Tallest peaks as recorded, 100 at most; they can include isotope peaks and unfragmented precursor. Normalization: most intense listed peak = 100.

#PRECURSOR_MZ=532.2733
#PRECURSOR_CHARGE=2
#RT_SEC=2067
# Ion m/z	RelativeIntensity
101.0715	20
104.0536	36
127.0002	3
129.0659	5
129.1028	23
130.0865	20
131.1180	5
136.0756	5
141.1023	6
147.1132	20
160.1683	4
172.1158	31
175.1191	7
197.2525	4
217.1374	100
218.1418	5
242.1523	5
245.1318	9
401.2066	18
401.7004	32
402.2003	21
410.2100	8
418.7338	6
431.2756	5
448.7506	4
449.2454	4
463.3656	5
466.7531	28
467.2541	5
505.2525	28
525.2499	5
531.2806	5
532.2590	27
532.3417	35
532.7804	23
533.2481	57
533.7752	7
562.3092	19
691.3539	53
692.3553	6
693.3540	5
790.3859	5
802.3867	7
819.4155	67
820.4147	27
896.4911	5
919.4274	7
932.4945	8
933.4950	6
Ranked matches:
1) MLQEMQRK, 99%
Precursor mass error: +0.6 ppm
Protein match: Guanylate-binding protein 1 (GBP1, P32455)
Fragment ions: 101.0715 [imm Q]; 104.0536 [imm M]; 129.1028 [y1-H2O]; 130.0865 [y1-NH3]; 147.1132 [y1]; 217.1374 [a2]; 218.1418 [a2 isotope]; 242.1523 [LQ internal]; 245.1318 [b2]; 401.2066 [y6-H2O++]; 401.7004 [y6-NH3++]; 402.2003 [y6-NH3++ isotope]; 410.2100 [y6++]; 431.2756 [y3]; 466.7531 [y7++]; 467.2541 [y7++ isotope]; 562.3092 [y4]; 691.3539 [y5]; 692.3553 [y5 isotope]; 802.3867 [y6-NH3]; 819.4155 [y6]; 820.4147 [y6 isotope]; 932.4945 [y7]; 933.4950 [y7 isotope]

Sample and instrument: The specimen is from Homo sapiens. The sample: material: cells; extract: HLA class I bound peptides (immunoprecipitation); fraction: SCX fraction 2. Frag. method: HCD.